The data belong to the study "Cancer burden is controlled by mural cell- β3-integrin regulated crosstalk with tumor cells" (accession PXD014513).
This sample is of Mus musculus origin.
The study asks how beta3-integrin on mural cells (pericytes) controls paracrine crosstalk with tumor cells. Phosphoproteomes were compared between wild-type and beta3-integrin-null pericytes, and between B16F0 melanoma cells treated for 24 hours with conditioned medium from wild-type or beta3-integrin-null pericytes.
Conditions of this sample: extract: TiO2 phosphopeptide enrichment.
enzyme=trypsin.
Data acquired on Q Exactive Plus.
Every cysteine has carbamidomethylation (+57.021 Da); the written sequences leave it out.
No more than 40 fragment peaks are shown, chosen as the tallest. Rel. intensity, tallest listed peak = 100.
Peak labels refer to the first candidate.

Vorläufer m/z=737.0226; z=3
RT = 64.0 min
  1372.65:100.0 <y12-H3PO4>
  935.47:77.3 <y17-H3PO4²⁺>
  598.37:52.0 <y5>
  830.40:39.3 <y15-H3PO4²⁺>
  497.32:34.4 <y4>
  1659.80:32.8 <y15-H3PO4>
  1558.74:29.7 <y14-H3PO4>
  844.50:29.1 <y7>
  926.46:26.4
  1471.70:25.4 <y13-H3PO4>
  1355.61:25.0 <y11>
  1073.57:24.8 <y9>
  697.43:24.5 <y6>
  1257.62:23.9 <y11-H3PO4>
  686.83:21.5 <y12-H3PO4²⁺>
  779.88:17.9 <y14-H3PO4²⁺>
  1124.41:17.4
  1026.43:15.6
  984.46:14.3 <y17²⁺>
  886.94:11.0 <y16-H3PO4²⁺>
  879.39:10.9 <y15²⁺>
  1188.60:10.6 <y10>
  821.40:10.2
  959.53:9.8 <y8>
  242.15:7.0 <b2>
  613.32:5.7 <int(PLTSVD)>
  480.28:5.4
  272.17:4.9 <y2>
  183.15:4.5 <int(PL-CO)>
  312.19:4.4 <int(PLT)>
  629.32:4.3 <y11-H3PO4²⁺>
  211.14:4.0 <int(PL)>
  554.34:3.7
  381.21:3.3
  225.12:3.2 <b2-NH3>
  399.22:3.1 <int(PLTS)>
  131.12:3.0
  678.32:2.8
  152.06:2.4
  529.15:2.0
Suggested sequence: LQPLTSVDS[Phospho]DNDFVTPKPR
Chance of being right: 99%
Chemical formula: C93H150N25O35P
Calculated mass: 2208.0464 Da
Bonds covered: 11 of 18
Measured neutral mass: 2208.046 Da
Residues whose order the peaks leave open: L1-Q2, P3-L4, T5-D8, P16-K17, P18-R19